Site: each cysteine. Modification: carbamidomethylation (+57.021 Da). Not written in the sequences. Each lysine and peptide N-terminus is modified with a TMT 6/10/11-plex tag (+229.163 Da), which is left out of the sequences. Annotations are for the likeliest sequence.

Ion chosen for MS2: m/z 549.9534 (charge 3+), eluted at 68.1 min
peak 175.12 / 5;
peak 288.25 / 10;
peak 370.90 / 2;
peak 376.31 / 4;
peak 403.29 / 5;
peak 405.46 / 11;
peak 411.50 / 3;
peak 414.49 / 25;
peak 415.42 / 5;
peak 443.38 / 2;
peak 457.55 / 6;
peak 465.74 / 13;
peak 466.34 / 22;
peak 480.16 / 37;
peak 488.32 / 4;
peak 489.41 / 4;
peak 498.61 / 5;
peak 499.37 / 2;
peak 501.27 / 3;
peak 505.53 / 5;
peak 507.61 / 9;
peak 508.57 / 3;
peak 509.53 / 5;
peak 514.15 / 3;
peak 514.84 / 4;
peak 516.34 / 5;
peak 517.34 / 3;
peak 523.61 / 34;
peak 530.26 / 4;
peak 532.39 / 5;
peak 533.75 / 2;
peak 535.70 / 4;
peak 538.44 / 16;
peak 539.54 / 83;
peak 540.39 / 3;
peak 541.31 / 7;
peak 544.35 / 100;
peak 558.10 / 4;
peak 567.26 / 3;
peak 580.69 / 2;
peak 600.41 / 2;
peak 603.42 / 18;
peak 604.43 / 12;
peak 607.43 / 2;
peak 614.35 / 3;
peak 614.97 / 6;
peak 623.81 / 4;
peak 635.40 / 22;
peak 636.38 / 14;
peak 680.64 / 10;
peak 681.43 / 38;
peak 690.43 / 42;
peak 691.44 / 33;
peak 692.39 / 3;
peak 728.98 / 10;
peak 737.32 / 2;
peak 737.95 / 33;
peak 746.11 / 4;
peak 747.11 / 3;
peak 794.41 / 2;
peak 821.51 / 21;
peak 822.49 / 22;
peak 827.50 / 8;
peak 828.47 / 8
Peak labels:
ion	m/z
y1+	175.12
y7-H2O++	405.46
y7++	414.49
b6++	480.16
b3+	488.32
y8++	507.61
y4+	516.34
b7++	523.61
prec-H2O+++	544.35
y5+	603.42
b4+	635.40
y6+	690.43
b5+	821.51
y7+	827.50
Candidates, best first:
* NSGFWHSSLIDR, very strong, 99%
Modifications: only the fixed ones
Calculated monoisotopic mass: 1646.8368 Da
Intensity explained: 43%
Bonds covered: 7 of 11
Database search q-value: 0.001
Species: Homo sapiens

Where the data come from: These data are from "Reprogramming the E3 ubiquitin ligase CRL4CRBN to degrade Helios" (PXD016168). The sample analysed here came from Homo sapiens. Protein digestion was performed with trypsin. Acquired on Orbitrap Fusion Lumos with CID. Expect fragment mass errors of up to 0.5 m/z.